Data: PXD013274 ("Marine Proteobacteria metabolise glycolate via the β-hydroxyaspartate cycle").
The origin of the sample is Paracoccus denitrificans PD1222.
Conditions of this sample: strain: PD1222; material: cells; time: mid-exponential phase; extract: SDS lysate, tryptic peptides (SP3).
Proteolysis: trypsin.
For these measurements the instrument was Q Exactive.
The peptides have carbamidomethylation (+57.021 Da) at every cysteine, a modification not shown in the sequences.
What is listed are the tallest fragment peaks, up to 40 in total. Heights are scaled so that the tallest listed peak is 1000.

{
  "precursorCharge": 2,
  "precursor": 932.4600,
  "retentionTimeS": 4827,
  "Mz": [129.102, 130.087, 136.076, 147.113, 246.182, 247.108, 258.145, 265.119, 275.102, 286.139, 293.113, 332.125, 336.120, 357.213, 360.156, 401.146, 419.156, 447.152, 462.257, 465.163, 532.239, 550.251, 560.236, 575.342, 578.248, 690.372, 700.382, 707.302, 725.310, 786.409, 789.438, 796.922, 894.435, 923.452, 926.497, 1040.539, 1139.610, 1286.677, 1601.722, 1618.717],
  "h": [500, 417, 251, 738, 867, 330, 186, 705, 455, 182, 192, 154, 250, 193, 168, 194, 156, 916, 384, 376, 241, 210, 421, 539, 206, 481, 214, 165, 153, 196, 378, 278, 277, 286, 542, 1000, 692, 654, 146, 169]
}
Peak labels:
| m/z | ion |
|---|---|
| 147.113 | y1 |
| 246.182 | y2 |
| 462.257 | y4 |
| 575.342 | y5 |
| 690.372 | y6 |
| 789.438 | y7 |
| 926.497 | y8 |
| 1040.539 | y9 |
| 1139.610 | y10 |
| 1286.677 | y11 |
| 700.382 | y12++ |
| 786.409 | y14++ |
| 293.113 | b2 |
| 465.163 | b4 |
| 578.248 | b5 |
| 725.310 | b6 |
| 129.102 | y1-H2O |
| 130.087 | y1-NH3 |
| 357.213 | y3-H2O |
| 275.102 | b2-H2O |
| 332.125 | b3-H2O |
| 447.152 | b4-H2O |
| 560.236 | b5-H2O |
| 707.302 | b6-H2O |
| 1601.722 | b14-NH3 |
| 265.119 | a2 |
| 550.251 | a5 |
| 923.452 | prec-H2O++ |
| 286.139 | internal-GDL |
| 336.120 | internal-YGD |
| 136.076 | imm Y |
Proposed peptide: EYGDLFVNHVDLSEVK (99%)
Elemental formula: C84H126N20O28; Theoretical neutral mass: 1862.9050 Da; Precursor error: +0.2 ppm; Bond coverage: 12 of 15; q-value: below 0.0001; Protein match: ATP synthase gamma chain (atpG, A1B8N9); Protein positions: 132-147; Taxon: Paracoccus denitrificans; Precursor neutral mass: 1862.905 Da; Residues whose order the peaks leave open: E1-Y2, G3-D4, S13-E14